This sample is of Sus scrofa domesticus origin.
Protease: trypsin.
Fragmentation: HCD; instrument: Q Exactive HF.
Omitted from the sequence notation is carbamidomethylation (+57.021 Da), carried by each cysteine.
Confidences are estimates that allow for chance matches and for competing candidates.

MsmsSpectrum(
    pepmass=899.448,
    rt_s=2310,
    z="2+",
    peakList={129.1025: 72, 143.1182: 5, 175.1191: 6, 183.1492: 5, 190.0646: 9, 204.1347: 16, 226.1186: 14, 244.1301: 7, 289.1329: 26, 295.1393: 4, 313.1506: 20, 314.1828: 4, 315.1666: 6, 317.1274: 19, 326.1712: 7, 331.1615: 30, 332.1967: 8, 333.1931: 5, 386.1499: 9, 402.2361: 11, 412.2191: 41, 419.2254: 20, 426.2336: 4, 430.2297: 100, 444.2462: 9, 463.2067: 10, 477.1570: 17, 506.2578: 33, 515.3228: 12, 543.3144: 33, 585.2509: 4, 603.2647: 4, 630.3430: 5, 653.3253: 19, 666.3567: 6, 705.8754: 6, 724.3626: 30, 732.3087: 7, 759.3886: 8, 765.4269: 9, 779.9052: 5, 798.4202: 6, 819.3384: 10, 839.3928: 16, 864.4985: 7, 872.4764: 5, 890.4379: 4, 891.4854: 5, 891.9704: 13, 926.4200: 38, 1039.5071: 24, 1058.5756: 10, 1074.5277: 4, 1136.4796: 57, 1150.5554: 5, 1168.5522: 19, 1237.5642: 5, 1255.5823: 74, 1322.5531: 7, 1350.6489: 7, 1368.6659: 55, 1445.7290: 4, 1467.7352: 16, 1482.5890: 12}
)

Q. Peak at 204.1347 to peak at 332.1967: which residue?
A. The match is glutamine (Q): gap 128.0620, residue mass 128.0586.

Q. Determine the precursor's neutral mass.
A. Result 1796.881 Da; calc: (m/z − 1.00728) × 2.

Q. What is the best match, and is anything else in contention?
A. SDKVISELSDAFSSQGK
Confidence: 0.99
Other contenders: nothing close

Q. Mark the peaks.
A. 204.1347 = y2, 332.1967 = y3, 419.2254 = y4, 506.2578 = y5, 653.3253 = y6, 724.3626 = y7, 839.3928 = y8, 926.4200 = y9, 1039.5071 = y10, 1168.5522 = y11, 1255.5823 = y12, 1368.6659 = y13, 1467.7352 = y14, 798.4202 = y15 2+, 331.1615 = b3, 430.2297 = b4, 543.3144 = b5, 630.3430 = b6, 759.3886 = b7, 872.4764 = b8, 1074.5277 = b10, 129.1025 = y1-H2O, 314.1828 = y3-H2O, 315.1666 = y3-NH3, 1237.5642 = y12-H2O, 1350.6489 = y13-H2O, 313.1506 = b3-H2O, 412.2191 = b4-H2O, 402.2361 = a4, 515.3228 = a5, 890.4379 = prec-H2O 2+, 244.1301 = int. DK